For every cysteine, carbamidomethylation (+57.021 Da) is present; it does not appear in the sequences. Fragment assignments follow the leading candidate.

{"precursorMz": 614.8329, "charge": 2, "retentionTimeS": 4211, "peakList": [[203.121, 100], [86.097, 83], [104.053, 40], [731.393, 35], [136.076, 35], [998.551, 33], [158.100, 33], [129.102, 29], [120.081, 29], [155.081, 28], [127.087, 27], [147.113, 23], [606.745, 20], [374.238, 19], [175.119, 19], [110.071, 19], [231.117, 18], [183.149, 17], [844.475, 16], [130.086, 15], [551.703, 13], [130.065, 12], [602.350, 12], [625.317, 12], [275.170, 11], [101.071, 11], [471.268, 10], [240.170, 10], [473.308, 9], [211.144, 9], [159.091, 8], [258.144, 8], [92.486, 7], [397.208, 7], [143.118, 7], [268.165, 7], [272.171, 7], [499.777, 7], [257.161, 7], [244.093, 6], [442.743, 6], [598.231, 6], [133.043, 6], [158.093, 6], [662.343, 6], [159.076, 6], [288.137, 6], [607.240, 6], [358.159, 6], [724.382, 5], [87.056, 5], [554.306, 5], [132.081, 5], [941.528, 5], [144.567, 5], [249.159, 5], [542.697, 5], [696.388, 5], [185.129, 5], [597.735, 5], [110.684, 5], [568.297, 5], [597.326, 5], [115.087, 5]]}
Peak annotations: 147.113 -> y1, 275.170 -> y2, 374.238 -> y3, 473.308 -> y4, 602.350 -> y5, 731.393 -> y6, 844.475 -> y7, 941.528 -> y8, 471.268 -> y8++, 998.551 -> y9, 499.777 -> y9++, 231.117 -> b2, 288.137 -> b3, 129.102 -> y1-H2O, 130.086 -> y1-NH3, 257.161 -> y2-H2O, 258.144 -> y2-NH3, 203.121 -> a2, 127.087 -> internal-GP-CO, 155.081 -> internal-GP, 183.149 -> internal-PI-CO, 211.144 -> internal-PI, 268.165 -> internal-GPI, 358.159 -> internal-EEV, 397.208 -> internal-GPIE, 568.297 -> internal-PIEEV, 86.097 -> imm(L/I), 101.071 -> imm(Q), 104.053 -> imm(M)
Plausible peptides:
1. MVGPIEEVVQK [0.99]
Modified residues: none; Molecular formula: C54H93N13O17S; Intensity explained: 64%; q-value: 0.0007; Neutral mass: 1227.651 Da; Order taken from the database: M1-V2

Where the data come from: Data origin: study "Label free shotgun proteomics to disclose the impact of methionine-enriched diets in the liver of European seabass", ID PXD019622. This one is from Dicentrarchus labrax. Sample details: material: liver; time: 85 days of feeding. The protease here was trypsin. MS used: Q Exactive.